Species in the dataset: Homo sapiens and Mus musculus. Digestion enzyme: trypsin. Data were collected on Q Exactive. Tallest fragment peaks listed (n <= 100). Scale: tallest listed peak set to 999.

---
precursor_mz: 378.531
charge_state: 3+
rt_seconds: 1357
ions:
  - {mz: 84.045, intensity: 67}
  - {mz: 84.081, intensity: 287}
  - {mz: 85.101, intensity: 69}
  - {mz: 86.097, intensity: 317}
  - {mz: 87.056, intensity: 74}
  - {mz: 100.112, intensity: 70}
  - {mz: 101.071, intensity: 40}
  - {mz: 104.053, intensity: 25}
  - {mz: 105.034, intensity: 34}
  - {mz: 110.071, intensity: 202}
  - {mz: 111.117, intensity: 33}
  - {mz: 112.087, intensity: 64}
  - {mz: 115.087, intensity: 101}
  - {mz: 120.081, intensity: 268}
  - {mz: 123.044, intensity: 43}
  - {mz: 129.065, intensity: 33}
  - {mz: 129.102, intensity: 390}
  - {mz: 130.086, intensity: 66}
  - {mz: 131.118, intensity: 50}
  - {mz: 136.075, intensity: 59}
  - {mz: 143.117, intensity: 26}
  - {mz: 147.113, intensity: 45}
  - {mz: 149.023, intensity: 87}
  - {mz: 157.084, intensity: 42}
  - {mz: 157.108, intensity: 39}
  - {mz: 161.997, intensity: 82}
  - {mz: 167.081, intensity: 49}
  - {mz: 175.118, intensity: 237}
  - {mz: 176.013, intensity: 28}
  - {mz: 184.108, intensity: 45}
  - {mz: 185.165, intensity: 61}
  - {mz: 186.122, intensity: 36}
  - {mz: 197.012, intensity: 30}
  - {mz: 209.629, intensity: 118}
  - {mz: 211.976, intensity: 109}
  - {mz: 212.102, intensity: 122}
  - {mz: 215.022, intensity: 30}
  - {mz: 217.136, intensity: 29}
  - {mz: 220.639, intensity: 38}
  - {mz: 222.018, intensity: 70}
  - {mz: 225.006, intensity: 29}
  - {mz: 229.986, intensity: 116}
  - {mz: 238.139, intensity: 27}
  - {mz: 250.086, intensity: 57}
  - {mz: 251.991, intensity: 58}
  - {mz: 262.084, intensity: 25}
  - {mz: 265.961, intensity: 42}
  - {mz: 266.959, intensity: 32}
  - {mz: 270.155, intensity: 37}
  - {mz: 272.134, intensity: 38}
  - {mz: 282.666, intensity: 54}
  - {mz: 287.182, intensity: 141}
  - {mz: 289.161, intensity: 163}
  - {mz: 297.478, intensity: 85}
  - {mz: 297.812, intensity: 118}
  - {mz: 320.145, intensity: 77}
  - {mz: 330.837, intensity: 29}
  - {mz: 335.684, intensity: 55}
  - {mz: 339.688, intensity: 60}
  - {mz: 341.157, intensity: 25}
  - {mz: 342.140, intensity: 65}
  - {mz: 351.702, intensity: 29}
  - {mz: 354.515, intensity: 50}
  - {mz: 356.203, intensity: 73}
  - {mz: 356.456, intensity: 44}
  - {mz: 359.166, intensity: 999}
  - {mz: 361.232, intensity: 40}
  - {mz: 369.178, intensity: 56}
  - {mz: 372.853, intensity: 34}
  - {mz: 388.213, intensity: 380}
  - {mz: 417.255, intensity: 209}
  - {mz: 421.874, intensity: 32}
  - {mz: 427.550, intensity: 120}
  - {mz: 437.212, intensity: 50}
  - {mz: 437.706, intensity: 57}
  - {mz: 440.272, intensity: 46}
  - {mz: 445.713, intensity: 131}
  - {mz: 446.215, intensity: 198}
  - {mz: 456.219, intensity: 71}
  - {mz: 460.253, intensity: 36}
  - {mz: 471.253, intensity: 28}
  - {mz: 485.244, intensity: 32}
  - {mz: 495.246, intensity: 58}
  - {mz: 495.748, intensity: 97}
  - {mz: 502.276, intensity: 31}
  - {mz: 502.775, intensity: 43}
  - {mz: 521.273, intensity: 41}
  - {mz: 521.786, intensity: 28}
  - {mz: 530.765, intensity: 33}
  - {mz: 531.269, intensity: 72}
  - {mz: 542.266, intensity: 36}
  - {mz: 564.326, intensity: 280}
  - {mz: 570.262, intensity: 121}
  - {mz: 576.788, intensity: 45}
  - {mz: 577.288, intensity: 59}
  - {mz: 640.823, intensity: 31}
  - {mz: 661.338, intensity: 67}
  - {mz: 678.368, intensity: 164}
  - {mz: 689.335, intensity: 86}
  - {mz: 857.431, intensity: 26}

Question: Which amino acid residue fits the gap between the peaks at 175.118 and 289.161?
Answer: With a residue mass of 114.043, asparagine (N) matches the gap of 114.043.

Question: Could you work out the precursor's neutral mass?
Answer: 1132.571 Da, i.e. (m/z − 1.00728) × 3.

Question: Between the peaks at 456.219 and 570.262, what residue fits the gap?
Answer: Gap: 114.043 | Match: asparagine (N) | Residue mass: 114.043

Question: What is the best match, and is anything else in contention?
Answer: RSDPNFKNR
Certainty: very strong, 99%

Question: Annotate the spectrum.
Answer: 175.118: y1+, 289.161: y2+, 417.255: y3+, 564.326: y4+, 282.666: y4++, 678.368: y5+, 339.688: y5++, 388.213: y6++, 359.166: b3+, 456.219: b4+, 570.262: b5+, 157.108: y1-H2O+, 272.134: y2-NH3+, 661.338: y5-NH3+, 437.212: y7-NH3++, 341.157: b3-H2O+, 342.140: b3-NH3+, 542.266: a5+, 372.853: precursor-NH3+++, 84.081: immonium K-NH3, 87.056: immonium N, 112.087: immonium R-NH3, 120.081: immonium F